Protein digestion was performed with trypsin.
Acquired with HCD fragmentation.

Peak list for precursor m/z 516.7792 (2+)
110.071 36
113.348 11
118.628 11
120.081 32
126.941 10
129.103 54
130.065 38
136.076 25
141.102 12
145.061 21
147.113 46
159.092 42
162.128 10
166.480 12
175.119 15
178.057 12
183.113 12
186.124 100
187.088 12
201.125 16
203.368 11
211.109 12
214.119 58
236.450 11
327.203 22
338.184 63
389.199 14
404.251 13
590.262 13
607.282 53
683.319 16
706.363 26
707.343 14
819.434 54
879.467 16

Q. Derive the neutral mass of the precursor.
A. 1031.544 Da, the result of (m/z minus 1.00728) times 2.

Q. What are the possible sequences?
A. NVIVPGDYR [near certain, 99%]

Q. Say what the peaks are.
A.
y1 175.119
y2 338.184
y5 607.282
y6 706.363
y7 819.434
b2 214.119
b3 327.203
y5-NH3 590.262
a2 186.124
immonium Y 136.076

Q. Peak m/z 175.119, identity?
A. The signal at m/z 175.119 corresponds to y1, namely the last residue (R), charge 1+.

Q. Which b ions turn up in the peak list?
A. b2 and b3.